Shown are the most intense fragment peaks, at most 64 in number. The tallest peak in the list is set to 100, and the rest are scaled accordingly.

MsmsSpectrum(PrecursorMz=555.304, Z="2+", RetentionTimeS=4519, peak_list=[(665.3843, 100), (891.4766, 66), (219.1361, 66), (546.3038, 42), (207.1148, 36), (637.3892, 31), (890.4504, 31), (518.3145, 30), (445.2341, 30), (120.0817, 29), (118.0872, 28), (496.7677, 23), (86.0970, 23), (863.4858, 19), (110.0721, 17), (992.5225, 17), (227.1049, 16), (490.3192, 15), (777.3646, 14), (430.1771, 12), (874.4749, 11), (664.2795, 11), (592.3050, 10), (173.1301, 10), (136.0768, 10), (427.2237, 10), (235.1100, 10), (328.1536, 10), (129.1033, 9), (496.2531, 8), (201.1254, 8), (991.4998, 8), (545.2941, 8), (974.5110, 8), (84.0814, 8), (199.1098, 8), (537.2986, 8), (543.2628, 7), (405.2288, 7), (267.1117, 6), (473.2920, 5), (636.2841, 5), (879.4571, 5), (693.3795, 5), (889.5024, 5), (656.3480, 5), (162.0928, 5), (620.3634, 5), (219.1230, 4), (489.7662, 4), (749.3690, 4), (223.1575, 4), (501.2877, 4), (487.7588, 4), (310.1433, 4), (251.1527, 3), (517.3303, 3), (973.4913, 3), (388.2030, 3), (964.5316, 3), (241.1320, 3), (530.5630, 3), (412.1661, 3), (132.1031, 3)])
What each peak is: b5 at 665.3843, b7 at 891.4766, y2 at 219.1361, precursor-H2O++ at 546.3038, a5 at 637.3892, b4 at 518.3145, y4 at 445.2341, imm F at 120.0817, y1 at 118.0872, b8++ at 496.7677, imm L/I at 86.0970, a7 at 863.4858, b8 at 992.5225, internal-PE at 227.1049, a4 at 490.3192, y5 at 592.3050, y4-H2O at 427.2237, internal-PET at 328.1536, y2-H2O at 201.1254, b8-H2O at 974.5110, internal-PE-CO at 199.1098, b3 at 405.2288, b4-NH3 at 501.2877, b8-H2O++ at 487.7588, internal-PET-H2O at 310.1433, b3-NH3 at 388.2030, a8 at 964.5316, b2-NH3 at 241.1320
Rank 1: RTFIFPETV, 99%
PTMs: none | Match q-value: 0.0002 | From protein: T-box transcription factor TBX20 (TBX20, Q9UMR3) | Taxon: Homo sapiens | Precursor neutral mass: 1108.593 Da | Order not shown by the fragments: R1-F3, P6-E7
Likely also present: SFYEHIITV, charge 2, m/z 554.79; its peaks: b2 at 235.1100, b5 at 664.2795, b6 at 777.3646, y7 at 874.4749, b7 at 890.4504, b8 at 991.4998

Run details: Source organism: Homo sapiens. Experimental condition: run type: fraction series; strain: SK-N-MC expressing HLA-A*02:01; material: cells; health: Ewing sarcoma; treatment: interferon gamma; dose: 100 IU/mL; time: 24 h; extract: HLA class I peptides (bb7.2 immunoprecipitation); fraction: 6. No protease digestion was performed before the peptides were measured. Instrument and fragmentation method: Orbitrap Fusion, HCD.